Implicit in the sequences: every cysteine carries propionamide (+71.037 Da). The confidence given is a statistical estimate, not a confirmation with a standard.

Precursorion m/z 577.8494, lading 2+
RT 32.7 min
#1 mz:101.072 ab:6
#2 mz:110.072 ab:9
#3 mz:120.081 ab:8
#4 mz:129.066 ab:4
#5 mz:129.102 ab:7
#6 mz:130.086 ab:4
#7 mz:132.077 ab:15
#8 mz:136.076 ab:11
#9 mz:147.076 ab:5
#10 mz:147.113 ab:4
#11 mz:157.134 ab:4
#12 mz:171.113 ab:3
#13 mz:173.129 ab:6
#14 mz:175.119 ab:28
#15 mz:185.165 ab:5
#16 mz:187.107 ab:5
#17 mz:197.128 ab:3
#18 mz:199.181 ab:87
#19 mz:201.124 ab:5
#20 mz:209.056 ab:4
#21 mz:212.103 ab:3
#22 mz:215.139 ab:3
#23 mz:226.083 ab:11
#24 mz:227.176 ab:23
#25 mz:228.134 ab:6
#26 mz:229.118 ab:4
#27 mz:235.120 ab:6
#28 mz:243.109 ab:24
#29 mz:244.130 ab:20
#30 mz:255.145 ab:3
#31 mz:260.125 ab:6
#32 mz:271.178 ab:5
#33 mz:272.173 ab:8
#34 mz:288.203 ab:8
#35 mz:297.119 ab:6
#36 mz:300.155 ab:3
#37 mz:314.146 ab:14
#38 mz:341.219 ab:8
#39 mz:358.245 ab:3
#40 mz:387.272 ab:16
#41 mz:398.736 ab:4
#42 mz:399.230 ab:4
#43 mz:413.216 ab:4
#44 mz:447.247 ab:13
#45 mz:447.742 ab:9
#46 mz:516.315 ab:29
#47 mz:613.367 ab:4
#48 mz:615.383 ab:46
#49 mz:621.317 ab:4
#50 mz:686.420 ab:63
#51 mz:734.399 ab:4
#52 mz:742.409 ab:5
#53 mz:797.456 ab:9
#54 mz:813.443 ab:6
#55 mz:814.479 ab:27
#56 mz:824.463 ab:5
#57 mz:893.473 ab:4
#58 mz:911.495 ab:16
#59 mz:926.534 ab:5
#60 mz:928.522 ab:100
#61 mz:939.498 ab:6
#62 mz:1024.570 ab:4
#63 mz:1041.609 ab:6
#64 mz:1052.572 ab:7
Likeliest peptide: LINQAVEVLR, high, 99%
Modifications: none | Monoisotopic mass: 1153.6819 Da | Share of listed intensity explained: 70% | Cleavages seen: 9 of 9 | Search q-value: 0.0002 | Measured neutral mass: 1153.684 Da | Order not shown by the fragments: none
Peaks accounted for: y1 175.119 | y2 288.203 | y3 387.272 | y4 516.315 | y5 615.383 | y6 686.420 | y7 814.479 | y8 928.522 | y9 1041.609 | b2 227.176 | b3 341.219 | y2-NH3 271.178 | y7-NH3 797.456 | y7-H2O²⁺ 398.736 | y7-NH3²⁺ 399.230 | y8-NH3 911.495 | y9-NH3 1024.570 | a2 199.181 | int. AV 171.113 | int. VE-CO 201.124 | int. IN 228.134 | int. VE 229.118 | int. NQ 243.109 | int. AVE 300.155 | int. NQA 314.146 | int. NQAV 413.216 | Q immonium 101.072
Probable second peptide in the scan: QTLAEVIEPR, 2+, precursor 578.32. Ions: y2 272.173 | y5 613.367 | y6 742.409 | y7 813.443 | y8 926.534

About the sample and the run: Digestion protease: trypsin. Run on Q Exactive.